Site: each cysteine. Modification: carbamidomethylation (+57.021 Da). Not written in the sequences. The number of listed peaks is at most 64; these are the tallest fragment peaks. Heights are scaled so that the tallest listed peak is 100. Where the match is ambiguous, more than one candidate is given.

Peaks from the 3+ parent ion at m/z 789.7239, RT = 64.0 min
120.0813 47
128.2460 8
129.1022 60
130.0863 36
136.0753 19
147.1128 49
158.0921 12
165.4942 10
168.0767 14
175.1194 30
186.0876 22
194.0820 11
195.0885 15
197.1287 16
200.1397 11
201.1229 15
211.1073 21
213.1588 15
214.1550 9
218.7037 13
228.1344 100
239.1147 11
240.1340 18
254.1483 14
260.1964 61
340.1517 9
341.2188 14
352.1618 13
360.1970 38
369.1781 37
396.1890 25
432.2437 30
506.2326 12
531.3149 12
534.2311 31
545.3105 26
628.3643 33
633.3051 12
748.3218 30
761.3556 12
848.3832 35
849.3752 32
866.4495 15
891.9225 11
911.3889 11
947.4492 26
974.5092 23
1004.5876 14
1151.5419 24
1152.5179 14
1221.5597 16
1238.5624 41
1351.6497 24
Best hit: QGIDHVDYINTHGTSTPVGDLK, probable, 90%
PTMs: none
Molecular formula: C102H159N29O36
Error: -0.2 ppm
Intensity explained: 43%
Backbone bonds with an ion: 7 of 21
Source protein: 3-oxoacyl-[acyl-carrier-protein] synthase 1 (fabB, B4EZG2)
Protein positions: 284-305
Taxon: Proteus mirabilis
Neutral mass: 2366.150 Da
Ion assignments: 147.1128 y1; 260.1964 y2; 432.2437 y4; 531.3149 y5; 628.3643 y6; 974.5092 y10; 186.0876 b2; 129.1022 y1-H2O; 130.0863 y1-NH3; 168.0767 b2-H2O; 396.1890 b4-H2O; 534.2311 b5-NH3; 633.3051 b6-NH3; 748.3218 b7-NH3; 911.3889 b8-NH3; 158.0921 a2; 254.1483 internal-PVG; 352.1618 internal-DHV; 369.1781 internal-PVGD; 136.0753 Y immonium

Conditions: Organisms in this study: Candida albicans and Proteus mirabilis HI4320. Recorded for this sample: strain: HI4320; medium: KBM cell culture medium; treatment: none (unconditioned medium); time: 5 h. Proteins were cut into peptides with trypsin. Instrument for these spectra: Q Exactive HF.